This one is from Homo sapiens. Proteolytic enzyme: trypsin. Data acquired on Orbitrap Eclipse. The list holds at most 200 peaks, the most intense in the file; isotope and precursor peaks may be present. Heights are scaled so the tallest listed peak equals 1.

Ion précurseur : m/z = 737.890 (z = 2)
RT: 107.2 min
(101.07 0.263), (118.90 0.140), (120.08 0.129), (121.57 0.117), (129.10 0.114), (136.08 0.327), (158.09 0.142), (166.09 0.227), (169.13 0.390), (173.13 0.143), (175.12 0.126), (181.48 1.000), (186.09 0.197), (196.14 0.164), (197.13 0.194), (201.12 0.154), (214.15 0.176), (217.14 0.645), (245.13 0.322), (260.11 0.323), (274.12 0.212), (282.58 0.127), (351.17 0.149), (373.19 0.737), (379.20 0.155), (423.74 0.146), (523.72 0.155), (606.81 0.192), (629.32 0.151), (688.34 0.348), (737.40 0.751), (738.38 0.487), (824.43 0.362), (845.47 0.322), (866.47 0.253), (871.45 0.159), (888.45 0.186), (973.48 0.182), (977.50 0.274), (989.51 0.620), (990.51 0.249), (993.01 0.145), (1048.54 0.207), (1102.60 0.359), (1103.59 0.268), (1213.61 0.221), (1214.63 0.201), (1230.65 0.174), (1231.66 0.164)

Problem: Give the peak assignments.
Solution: {"101.07": "Q immonium", "120.08": "F immonium", "166.09": "y1", "217.14": "a2", "245.13": "b2", "351.17": "y3", "373.19": "b3", "606.81": "y11-H2O++", "688.34": "y6", "888.45": "y8", "989.51": "y9", "990.51": "y9 isotope", "1102.60": "y10", "1103.59": "y10 isotope", "1213.61": "y11-NH3", "1230.65": "y11", "1231.66": "y11 isotope"}

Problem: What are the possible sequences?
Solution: LMQITSLHSLNAF
Confidence: 99%

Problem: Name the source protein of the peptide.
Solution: GMP synthase [glutamine-hydrolyzing] (GMPS, P49915), residues 498 to 510.

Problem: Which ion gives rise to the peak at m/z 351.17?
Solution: m/z 351.17 is identified as y3, representing the last 3 residues (NAF), charge 1+.

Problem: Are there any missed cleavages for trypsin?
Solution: No missed cleavages.

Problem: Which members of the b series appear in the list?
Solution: b2 and b3.